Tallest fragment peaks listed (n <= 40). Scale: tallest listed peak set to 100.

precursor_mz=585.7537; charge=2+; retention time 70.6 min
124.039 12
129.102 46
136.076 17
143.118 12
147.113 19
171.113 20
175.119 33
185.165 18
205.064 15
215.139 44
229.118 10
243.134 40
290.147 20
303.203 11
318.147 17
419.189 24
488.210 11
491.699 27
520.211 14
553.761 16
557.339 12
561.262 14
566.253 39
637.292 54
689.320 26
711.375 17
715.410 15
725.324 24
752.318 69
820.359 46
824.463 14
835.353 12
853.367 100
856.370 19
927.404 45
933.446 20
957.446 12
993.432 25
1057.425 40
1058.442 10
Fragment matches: {"y1": 175.119, "y2": 290.147, "y4": 566.253, "y5": 637.292, "y7": 853.367, "y9": 1057.425, "b2": 171.113, "b3": 318.147, "b4": 419.189, "b7": 752.318, "y7-H2O": 835.353, "y8-H2O++": 491.699, "y9-CH4SO": 993.432, "y9-H2O++": 520.211, "a2": 143.118, "precursor-CH4SO++": 553.761, "int GM[Oxidation]": 205.064}
Ranking:
1) LGM[Oxidation]TDAFEDR - confident, 99%
Formula: C48H75N13O19S; Theoretical neutral mass: 1169.5023 Da; Precursor error: -8.1 ppm; Explained intensity: 52%; Bond coverage: 9 of 9; Observed mass: 1169.493 Da
Probable co-eluting peptide: LEAMC[Carbamidomethyl]FDGVK, 2+, precursor 585.27. Ions: y1 147.113, b2 243.134, y3 303.203, y6 725.324, y7 856.370, y8 927.404

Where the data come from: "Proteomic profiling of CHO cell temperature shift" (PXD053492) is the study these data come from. Organism(s): Cricetulus griseus. The protease here was trypsin. These are HCD spectra acquired on Orbitrap Eclipse.